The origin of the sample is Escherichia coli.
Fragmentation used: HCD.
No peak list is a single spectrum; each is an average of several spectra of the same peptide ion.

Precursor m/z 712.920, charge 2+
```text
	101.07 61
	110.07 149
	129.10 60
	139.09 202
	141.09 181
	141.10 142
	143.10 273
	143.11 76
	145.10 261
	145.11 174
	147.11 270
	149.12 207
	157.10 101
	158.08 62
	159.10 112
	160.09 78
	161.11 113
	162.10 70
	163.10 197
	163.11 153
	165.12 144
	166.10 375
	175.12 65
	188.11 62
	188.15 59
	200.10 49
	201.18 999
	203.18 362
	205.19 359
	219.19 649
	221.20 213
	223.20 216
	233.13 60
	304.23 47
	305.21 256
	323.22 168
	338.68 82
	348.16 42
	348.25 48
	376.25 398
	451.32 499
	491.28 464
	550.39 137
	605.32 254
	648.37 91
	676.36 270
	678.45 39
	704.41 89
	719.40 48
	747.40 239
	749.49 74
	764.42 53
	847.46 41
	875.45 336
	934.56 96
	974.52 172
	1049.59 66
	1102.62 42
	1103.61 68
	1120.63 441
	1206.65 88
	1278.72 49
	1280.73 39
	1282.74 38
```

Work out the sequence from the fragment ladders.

For precursor m/z 712.920 and charge 2+: neutral mass 1423.825 Da.

Take water plus a proton (19.018) as the start and read the y series from the C-terminus:
y1 451.32: +432.30 = K(+304.21)
y2 550.39: +99.07 = V
y3 678.45: +128.06 = Q
y4 749.49: +71.04 = A
y6 934.56: +185.07 = a gap, perhaps A + N, or G + Q
y7 1049.59: +115.03 = D
From the final y ion to the whole peptide (MH+): 375.24 = A with the terminal +304.21

b ions: N-terminus first, starting mass one proton (1.007):
b1 376.25: +375.24 = A with the terminal +304.21
b2 491.28: +115.03 = D
b3 605.32: +114.04 = N
b4 676.36: +71.04 = A
b5 747.40: +71.04 = A
b6 875.45: +128.05 = Q
b7 974.52: +99.07 = V
From the last b ion to the whole peptide (MH+ - H2O): 432.30 = K(+304.21)

matched_peptide = (itraq8)-ADNAAQVK(itraq8); calculated_mass = 1423.824 Da.

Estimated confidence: 99%
Annotation: immonium Q (101.07), tag ion (305.21), a1 (348.25), b1 (376.25), y1 (451.32), b2 (491.28), y2 (550.39), b3 (605.32), a4 (648.37), b4 (676.36), y3 (678.45), p-17^2 (704.41), a5 (719.40), b5 (747.40), y4 (749.49), a6 (847.46), b6 (875.45), y6 (934.56), b7 (974.52), y7 (1049.59)